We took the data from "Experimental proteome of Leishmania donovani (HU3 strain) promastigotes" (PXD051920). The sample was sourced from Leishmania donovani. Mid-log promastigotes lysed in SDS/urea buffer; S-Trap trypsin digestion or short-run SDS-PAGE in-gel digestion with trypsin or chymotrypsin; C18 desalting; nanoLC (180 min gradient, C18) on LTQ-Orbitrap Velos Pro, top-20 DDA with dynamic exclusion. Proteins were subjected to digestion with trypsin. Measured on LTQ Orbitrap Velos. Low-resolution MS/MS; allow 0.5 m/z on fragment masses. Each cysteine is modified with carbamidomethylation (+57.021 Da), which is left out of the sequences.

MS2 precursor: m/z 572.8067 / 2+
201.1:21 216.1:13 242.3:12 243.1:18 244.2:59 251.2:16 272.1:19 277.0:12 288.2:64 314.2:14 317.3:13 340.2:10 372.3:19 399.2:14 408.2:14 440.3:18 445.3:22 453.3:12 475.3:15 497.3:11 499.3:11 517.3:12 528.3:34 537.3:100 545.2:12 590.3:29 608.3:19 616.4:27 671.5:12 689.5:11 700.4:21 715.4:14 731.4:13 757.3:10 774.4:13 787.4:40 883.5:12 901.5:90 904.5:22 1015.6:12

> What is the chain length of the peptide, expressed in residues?
It has 11 residues.

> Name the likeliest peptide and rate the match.
AASQSYPPVPK, 99%

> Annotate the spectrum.
244.2  y2+
340.2  b4-H2O+
440.3  y4+
445.3  b5+
528.3  y10-H2O++
537.3  y5+
590.3  b6-H2O+
608.3  b6+
700.4  y6+
774.4  a8+
787.4  y7+
883.5  b9-H2O+
901.5  b9+

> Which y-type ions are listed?
y2, y4, y5, y6 and y7.

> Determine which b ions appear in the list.
b5, b6 and b9.

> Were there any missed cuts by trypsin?
No site was missed.

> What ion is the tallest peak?
It is y5+ at m/z 537.3: the last 5 residues (PPVPK), charge 1+.